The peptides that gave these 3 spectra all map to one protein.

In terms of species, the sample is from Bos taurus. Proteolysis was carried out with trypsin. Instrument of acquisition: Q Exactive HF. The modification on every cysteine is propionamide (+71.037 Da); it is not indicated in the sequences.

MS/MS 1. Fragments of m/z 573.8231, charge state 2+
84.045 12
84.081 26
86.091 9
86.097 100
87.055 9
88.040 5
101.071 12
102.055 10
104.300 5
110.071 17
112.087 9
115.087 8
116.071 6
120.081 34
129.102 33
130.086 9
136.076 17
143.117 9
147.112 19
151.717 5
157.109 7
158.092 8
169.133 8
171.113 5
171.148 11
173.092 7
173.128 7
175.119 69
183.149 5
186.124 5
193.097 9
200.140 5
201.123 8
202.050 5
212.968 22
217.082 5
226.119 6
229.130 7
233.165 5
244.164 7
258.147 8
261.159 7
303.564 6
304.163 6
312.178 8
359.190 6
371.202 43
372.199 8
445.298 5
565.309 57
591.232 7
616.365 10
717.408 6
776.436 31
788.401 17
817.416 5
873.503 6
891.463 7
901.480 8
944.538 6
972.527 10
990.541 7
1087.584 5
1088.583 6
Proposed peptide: RVDQAFALAR
Certainty: firm, 99%
Assigned peaks: 175.12 [y1 +R] | 776.44 [y7] | 891.46 [y8 +D] | 990.54 [y9 +V] | 371.20 [b3 +RVD] | 359.19 [b6^2 +QAF] | 788.40 [b7 +A] | 901.48 [b8 +L] | 972.53 [b9 +A] | 157.11 [y1-H2O] | 158.09 [y1-NH3] | 229.13 [y2-NH3] | 565.31 [precursor-NH3^2] | 84.05 [imm Q-NH3] | 86.10 [imm L/I] | 88.04 [imm D] | 101.07 [imm Q] | 112.09 [imm R-NH3] | 120.08 [imm F]

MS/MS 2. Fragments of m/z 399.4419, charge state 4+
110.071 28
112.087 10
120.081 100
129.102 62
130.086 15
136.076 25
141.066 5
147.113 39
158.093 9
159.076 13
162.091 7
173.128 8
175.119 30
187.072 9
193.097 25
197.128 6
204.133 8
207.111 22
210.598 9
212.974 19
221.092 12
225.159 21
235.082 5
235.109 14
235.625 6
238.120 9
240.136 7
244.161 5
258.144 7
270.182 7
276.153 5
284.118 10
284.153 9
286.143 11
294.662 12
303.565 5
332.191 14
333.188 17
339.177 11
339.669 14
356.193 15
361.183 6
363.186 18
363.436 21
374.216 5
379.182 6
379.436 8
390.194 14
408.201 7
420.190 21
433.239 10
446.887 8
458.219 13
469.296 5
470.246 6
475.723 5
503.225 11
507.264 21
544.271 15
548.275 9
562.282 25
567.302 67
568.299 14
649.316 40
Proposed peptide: KGSM(+15.99)M(+15.99)IGYQPHGTR
Certainty: firm, 99%
Assigned peaks: 175.12 [y1 +R] | 333.19 [y3 +GT] | 470.25 [y4 +H] | 235.63 [y4^2] | 567.30 [y5 +P] | 284.15 [y5^2] | 458.22 [y8^2 +GYQ] | 420.19 [b4] | 210.60 [b4^2] | 284.12 [b5^2 +M(+15.99)] | 158.09 [y1-NH3] | 339.18 [y6-H2O^2] | 339.67 [y6-NH3^2] | 356.19 [b4-CH4SO] | 503.23 [b5-CH4SO] | 110.07 [imm H] | 112.09 [imm R-NH3] | 136.08 [imm Y]
Probably co-isolated: NHGVVM(+15.99)PDANK (3+), giving 147.11 [y1] | 332.19 [y3] | 408.20 [b4] | 507.26 [b5] | 544.27 [y5]

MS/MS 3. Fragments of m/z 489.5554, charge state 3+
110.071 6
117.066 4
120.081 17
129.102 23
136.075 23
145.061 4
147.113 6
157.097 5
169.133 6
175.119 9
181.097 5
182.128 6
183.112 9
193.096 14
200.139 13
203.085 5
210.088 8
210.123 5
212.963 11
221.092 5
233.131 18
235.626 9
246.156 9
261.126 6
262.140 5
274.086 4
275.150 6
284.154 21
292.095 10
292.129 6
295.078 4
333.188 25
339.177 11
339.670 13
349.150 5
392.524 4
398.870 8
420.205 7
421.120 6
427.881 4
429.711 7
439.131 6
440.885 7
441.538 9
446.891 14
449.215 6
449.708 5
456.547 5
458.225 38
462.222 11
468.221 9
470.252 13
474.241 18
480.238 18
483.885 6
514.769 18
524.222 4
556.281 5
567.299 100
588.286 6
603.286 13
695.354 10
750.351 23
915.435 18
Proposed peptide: GSM(+15.99)M(+15.99)IGYQPHGTR
Certainty: firm, 99%
Assigned peaks: 175.12 [y1 +R] | 333.19 [y3 +GT] | 470.25 [y4 +H] | 235.63 [y4^2] | 567.30 [y5 +P] | 284.15 [y5^2] | 695.35 [y6 +Q] | 429.71 [y7^2 +Y] | 915.44 [y8 +G] | 458.23 [y8^2] | 514.77 [y9^2 +I] | 588.29 [y10^2 +M(+15.99)] | 392.52 [y10^3] | 441.54 [y11^3 +M(+15.99)] | 145.06 [b2 +GS] | 292.10 [b3 +M(+15.99)] | 439.13 [b4 +M(+15.99)] | 275.15 [y5-H2O^2] | 339.18 [y6-H2O^2] | 339.67 [y6-NH3^2] | 449.22 [y8-H2O^2] | 449.71 [y8-NH3^2] | 274.09 [b3-H2O] | 421.12 [b4-H2O] | 117.07 [a2] | 468.22 [precursor-CH4SO^3] | 483.89 [precursor-NH3^3] | 193.10 [int GY-CO] | 221.09 [int GY] | 233.13 [int M(+15.99)I-CO] | 261.13 [int M(+15.99)I] | 292.13 [int YQ] | 295.08 [int M(+15.99)M(+15.99)] | 349.15 [int GYQ] | 110.07 [imm H] | 136.08 [imm Y]

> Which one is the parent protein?
Cysteine sulfinic acid decarboxylase (CSAD, A0AAA9T8U5).

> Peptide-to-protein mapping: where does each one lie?
RVDQAFALAR (400-409), KGSMMIGYQPHGTR (468-481), GSMMIGYQPHGTR (469-481).

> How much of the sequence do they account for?
24 of its 513 residues (5%).